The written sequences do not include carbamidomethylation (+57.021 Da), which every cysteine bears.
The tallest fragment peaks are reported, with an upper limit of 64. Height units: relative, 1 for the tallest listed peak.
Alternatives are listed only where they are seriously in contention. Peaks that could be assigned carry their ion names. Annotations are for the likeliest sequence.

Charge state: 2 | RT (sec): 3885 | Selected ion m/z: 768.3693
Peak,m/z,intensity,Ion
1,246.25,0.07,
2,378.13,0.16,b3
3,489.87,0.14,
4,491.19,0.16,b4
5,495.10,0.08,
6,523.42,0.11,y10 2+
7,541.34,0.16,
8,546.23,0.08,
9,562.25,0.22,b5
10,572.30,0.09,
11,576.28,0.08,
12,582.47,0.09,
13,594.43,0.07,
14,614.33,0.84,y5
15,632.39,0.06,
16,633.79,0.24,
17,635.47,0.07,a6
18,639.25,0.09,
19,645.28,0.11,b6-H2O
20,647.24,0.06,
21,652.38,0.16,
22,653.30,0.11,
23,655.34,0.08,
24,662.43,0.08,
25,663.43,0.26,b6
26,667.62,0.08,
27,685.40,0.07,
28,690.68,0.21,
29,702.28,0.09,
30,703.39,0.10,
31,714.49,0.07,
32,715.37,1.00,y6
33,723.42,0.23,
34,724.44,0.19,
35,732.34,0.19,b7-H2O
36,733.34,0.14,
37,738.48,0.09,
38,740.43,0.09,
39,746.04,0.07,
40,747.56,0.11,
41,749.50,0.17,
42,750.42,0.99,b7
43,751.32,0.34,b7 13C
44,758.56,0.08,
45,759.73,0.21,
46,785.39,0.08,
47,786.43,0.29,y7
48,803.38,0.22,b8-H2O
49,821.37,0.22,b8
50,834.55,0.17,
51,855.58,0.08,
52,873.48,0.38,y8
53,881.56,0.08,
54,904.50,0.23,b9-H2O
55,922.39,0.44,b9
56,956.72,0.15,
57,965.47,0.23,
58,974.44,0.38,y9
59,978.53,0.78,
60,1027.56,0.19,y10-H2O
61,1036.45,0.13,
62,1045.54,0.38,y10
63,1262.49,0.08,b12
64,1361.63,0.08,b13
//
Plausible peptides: {"DFDIATSATPNEVR": "confident, 99%"}
Elemental formula: C65H102N18O25
Precursor error: -1.5 ppm
Explained intensity: 57%
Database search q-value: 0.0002
Organism: Myxococcus xanthus

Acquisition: Sample species: Myxococcus xanthus DK 1622. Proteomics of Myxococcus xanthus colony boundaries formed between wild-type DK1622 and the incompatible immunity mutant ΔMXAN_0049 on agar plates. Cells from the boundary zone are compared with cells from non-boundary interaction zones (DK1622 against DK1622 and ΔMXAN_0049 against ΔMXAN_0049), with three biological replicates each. Recorded for this sample: strain: DK1622; material: colony cells from interaction zone; medium: CTT agar (1.5%); pairing: wild type with wild type (non-boundary); genotype: wild type. The enzyme used for digestion was trypsin. These are CID spectra acquired on LTQ Orbitrap Velos. Low-resolution MS/MS; allow 0.5 m/z on fragment masses.